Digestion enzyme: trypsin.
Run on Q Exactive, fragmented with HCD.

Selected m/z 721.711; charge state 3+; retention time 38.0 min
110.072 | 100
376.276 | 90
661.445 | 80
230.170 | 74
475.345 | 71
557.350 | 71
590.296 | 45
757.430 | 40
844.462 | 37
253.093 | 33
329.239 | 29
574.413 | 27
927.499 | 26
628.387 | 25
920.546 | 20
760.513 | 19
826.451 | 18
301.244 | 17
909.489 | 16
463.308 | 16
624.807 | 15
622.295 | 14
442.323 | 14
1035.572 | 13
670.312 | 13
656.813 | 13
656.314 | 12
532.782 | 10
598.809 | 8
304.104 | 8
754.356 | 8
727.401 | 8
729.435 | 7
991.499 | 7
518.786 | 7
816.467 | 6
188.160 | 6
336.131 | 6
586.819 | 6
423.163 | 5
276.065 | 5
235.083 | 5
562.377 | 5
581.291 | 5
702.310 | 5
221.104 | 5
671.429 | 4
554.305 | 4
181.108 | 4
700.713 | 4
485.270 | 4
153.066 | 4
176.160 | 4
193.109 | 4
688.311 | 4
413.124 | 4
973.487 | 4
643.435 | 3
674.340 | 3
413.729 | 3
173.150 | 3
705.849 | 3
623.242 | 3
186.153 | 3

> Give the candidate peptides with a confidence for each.
[TMT6plex]-VLDAESM[Oxidation]HDC[Carbamidomethyl]VSVVK[TMT6plex]
Match confidence: 99%
Next best: none in contention

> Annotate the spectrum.
immonium H = 110.072, cleaved tag = 230.170, int(HD) = 253.093, int(DC[Carbamidomethyl]) = 276.065, a_1 = 301.244, b_1 = 329.239, y_1 = 376.276, int(HDC[Carbamidomethyl]) = 413.124, b_2 = 442.323, y_2 = 475.345, b_3 = 557.350, y_3 = 574.413, y_8++ = 586.819, b_9++ = 622.295, b_4 = 628.387, y_4-H2O = 643.435, y_4 = 661.445, b_10++ = 702.310, a_5 = 729.435, b_5 = 757.430, y_5 = 760.513, a_6 = 816.467, b_6-H2O = 826.451, b_6 = 844.462, y_6 = 920.546, b_7-CH4SO = 927.499, b_7-H2O = 973.487, b_7 = 991.499, y_7 = 1035.572